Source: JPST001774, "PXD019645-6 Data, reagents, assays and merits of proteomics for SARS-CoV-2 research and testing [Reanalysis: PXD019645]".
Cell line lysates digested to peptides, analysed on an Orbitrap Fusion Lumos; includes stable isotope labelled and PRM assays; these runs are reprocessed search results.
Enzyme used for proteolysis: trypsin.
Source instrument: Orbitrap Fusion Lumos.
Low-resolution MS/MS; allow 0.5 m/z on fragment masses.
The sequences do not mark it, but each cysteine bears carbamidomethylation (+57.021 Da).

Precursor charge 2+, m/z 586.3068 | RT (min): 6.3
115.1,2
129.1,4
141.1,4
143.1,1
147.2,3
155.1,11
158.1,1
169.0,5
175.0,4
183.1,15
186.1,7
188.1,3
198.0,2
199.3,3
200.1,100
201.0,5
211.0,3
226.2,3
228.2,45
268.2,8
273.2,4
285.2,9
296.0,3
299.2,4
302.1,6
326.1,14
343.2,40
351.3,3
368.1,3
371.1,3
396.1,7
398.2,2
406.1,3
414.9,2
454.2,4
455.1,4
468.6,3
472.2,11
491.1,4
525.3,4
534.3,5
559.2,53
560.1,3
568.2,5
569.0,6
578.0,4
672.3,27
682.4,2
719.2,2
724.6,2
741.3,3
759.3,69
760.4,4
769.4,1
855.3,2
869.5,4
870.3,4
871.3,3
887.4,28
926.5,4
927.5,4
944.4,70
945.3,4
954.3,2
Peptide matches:
1) NLGQSLSEPAR, 99%
Mods: none | Calculated monoisotopic mass: 1170.5993 Da | Mass error: -0.2 ppm | Share of listed intensity explained: 79% | Bonds covered: 8 of 10 | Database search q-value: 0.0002 | Precursor neutral mass: 1170.599 Da
Assignments:
- y1-NH3+, 158.1
- y1+, 175.0
- a2+, 200.1
- b2-NH3+, 211.0
- b2+ or y2-H2O+, 228.2
- b3-NH3+, 268.2
- b3+, 285.2
- y3-NH3+, 326.1
- y3+, 343.2
- b4-NH3+, 396.1
- y4-H2O+, 454.2
- y4-NH3+, 455.1
- y4+, 472.2
- y5+, 559.2
- y5+ isotope, 560.1
- y6+, 672.3
- b7-H2O+, 682.4
- y7-H2O+, 741.3
- y7+, 759.3
- y7+ isotope, 760.4
- y8-H2O+, 869.5
- y8-NH3+, 870.3
- y8-NH3+ isotope, 871.3
- y8+, 887.4
- y9-NH3+, 927.5
- y9+, 944.4
- y9+ isotope, 945.3